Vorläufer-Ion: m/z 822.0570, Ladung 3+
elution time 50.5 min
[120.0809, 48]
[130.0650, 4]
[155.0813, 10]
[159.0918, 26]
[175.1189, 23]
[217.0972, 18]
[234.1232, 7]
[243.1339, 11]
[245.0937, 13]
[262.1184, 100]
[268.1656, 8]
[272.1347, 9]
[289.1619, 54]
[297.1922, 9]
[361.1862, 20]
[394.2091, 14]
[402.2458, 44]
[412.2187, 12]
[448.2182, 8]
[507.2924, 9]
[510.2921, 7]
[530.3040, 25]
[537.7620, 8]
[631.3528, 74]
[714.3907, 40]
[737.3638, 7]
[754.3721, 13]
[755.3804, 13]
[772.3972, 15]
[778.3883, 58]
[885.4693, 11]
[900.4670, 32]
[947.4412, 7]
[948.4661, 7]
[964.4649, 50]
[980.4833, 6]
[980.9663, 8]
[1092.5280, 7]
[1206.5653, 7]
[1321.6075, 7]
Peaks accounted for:
175.1189: y1
289.1619: y2
402.2458: y3
530.3040: y4
631.3528: y5
778.3883: y6
964.4649: y7
1092.5280: y8
1206.5653: y9
1321.6075: y10
262.1184: b2
361.1862: b3
448.2182: b4
772.3972: b8
272.1347: y2-NH3
714.3907: y6-CH4SO
900.4670: y7-CH4SO
947.4412: y7-NH3
537.7620: y8-H2O^2+
245.0937: b2-NH3
755.3804: b8-NH3
234.1232: a2
155.0813: int. GP
243.1339: int. LE
268.1656: int. PGL
510.2921: int. PGLLE
120.0809: F immonium
159.0918: W immonium
Matches:
1. FNVSGPGLLEEDNQWM[Oxidation]TQINR (secure, 99%)
Molecular formula: C106H162N30O36S
Calculated monoisotopic mass: 2463.1489 Da
Matched intensity: 86%
Cleavages seen: 14 of 20
Source protein: N-terminal EF-hand calcium-binding protein 1 (NECAB1, Q8N987)
Residues: 200-220
Protein's organism: Homo sapiens
Measured neutral mass: 2463.149 Da

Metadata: organism=Homo sapiens. Precursor fragmentation: HCD.